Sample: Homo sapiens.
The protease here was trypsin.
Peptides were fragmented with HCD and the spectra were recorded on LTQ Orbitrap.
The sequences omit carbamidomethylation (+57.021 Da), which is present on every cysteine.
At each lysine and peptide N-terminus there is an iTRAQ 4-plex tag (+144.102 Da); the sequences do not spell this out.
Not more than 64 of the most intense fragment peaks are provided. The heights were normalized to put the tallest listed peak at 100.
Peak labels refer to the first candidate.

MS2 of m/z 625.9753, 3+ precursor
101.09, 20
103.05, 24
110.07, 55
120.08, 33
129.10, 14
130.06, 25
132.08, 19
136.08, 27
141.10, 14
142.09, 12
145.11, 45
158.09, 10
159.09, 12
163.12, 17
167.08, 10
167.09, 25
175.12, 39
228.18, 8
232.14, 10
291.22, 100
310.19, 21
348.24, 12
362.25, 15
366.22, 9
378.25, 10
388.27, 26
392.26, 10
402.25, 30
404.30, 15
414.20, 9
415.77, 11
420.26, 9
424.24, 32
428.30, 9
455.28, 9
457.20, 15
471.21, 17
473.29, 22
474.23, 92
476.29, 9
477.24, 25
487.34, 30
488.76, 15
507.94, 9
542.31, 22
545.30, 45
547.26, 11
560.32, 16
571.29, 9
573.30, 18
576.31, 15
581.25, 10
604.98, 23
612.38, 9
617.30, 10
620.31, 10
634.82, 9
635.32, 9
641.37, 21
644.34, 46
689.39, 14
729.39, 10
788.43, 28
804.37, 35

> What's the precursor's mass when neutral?
The value is 1874.904 Da, the product of (m/z − 1.00728) and 3.

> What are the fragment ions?
175.12 is y1 +R, 474.23 is y4 +PSD, 573.30 is y5 +V, 644.34 is y6 +A, 804.37 is y7 +C, 471.21 is y8++ +H, 232.14 is b1 +S, 402.25 is b3 +IG, 473.29 is b4 +A, 560.32 is b5 +S, 788.43 is b7 +VE, 158.09 is y1-NH3, 457.20 is y4-NH3, 455.28 is b4-H2O, 542.31 is b5-H2O, 641.37 is b6-H2O, 110.07 is imm H, 120.08 is imm F, 145.11 is whole tag

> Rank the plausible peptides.
- SIGASVEFHCAVPSDR - 99%

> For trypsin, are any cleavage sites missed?
There are none.

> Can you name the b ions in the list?
b1, b3, b4, b5 and b7.